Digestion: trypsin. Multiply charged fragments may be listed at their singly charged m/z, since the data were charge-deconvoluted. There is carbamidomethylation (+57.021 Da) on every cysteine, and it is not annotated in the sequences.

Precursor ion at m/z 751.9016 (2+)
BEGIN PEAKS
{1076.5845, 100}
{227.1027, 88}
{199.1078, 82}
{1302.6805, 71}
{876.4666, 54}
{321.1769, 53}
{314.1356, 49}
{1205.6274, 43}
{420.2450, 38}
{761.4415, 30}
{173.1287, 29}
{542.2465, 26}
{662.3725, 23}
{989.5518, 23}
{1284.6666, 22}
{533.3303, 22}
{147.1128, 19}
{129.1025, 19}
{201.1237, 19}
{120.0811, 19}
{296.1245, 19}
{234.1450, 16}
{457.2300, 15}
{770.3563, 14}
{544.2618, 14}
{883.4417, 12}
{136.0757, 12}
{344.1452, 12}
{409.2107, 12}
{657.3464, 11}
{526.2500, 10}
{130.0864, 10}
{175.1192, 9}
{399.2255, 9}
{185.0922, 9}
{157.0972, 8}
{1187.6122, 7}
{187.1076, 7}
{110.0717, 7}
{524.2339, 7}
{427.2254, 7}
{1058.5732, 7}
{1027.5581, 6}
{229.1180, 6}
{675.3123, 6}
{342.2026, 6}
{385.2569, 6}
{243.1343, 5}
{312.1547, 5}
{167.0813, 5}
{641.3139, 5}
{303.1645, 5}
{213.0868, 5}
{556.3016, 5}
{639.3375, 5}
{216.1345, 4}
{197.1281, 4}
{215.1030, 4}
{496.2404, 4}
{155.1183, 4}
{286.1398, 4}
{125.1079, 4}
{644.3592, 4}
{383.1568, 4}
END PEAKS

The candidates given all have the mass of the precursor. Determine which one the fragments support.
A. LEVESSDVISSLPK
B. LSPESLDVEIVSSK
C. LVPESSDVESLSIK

B
Matched b and y ions per candidate: 3 for A, 13 for B and 1 for C.

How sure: 99%
Matched peaks: y10 = 1076.58; internal-PE = 227.10; internal-PE-CO = 199.11; y12 = 1302.68; y8 = 876.47; y3 = 321.18; internal-SPE = 314.14; y11 = 1205.63; y4 = 420.25; y7 = 761.44; a2 = 173.13; internal-PESLD = 542.25; y6 = 662.37; y9 = 989.55; y12-H2O = 1284.67; y5 = 533.33; y1 = 147.11; y1-H2O = 129.10; b2 = 201.12; internal-SPE-H2O = 296.12; y2 = 234.15; internal-LDVE = 457.23; internal-DVE = 344.15; b4-H2O = 409.21; y1-NH3 = 130.09; internal-SP = 185.09; internal-SP-CO = 157.10; y11-H2O = 1187.61; internal-VS = 187.11; y10-H2O = 1058.57; internal-LD = 229.12; internal-VEI = 342.20; internal-EI = 243.13; internal-SP-H2O = 167.08; internal-PESLDV = 641.31; y3-H2O = 303.16; y2-H2O = 216.13; internal-DV = 215.10; b5-H2O = 496.24; y6-H2O = 644.36